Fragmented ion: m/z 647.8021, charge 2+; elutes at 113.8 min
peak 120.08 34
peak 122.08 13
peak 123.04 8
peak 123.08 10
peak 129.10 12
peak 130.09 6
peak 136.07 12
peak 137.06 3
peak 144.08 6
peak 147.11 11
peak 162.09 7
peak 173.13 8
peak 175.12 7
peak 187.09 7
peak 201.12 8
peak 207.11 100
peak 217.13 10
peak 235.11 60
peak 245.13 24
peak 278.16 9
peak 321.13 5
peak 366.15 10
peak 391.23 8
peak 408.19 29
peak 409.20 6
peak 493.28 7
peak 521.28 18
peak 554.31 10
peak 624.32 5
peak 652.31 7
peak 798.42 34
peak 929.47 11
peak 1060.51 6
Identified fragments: 147.11 -> y(1) | 278.16 -> y(2) | 391.23 -> y(3) | 554.31 -> y(4) | 798.42 -> y(6) | 929.47 -> y(7) | 1060.51 -> y(8) | 235.11 -> b(2) | 366.15 -> b(3) | 129.10 -> y(1)-H2O | 130.09 -> y(1)-NH3 | 207.11 -> a(2) | 217.13 -> int PF-CO | 245.13 -> int PF | 521.28 -> int PFYL | 120.08 -> imm F | 136.07 -> imm Y
First choice: SFMMPFYLMK (prob. 99%)
Calculated mass: 1293.5960 Da
Precursor mass error: -4.9 ppm
Intensity explained: 74%
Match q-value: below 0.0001
Protein: WW domain-binding protein 2 (Wbp2, Q8R478)
Protein positions: 69-78

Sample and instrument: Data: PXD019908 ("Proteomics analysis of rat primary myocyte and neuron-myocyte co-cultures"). The material is from Rattus norvegicus. The proteins had been digested by trypsin. Mass spectrometer: Q Exactive.